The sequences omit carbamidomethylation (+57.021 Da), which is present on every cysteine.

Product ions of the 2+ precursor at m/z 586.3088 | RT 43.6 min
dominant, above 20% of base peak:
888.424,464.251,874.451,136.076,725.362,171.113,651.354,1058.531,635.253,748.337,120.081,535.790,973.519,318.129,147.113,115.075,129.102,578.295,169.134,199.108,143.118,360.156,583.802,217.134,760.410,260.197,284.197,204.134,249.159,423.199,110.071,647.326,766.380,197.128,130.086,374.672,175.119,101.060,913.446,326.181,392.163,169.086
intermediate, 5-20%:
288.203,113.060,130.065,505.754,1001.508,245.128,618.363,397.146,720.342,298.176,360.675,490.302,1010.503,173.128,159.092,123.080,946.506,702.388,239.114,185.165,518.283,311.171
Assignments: y7 at 888.424 | y4 at 464.251 | imm. Y at 136.076 | y6 at 725.362 | b2 at 171.113 | y9 at 1058.531 | imm. F at 120.081 | y1 at 147.113 | y1-18 at 129.102 | y5 at 578.295 | a2 at 143.118 | b3 at 284.197 | y2 at 204.134 | y1-17 at 130.086 | y8 at 1001.508
Rank 1: LGLYFNPYGK
How sure: near certain, 99%
Close rivals: none in contention
Mods: none | Chemical formula: C58H82N12O14 | Monoisotopic mass: 1170.6073 Da | Share of listed intensity explained: 39% | Bonds covered: 8 of 9 | Order not fixed by the main ion series: P7-Y8

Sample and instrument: Proteolytic enzyme: trypsin. Spectra were recorded on Orbitrap Exploris 480 using HCD fragmentation.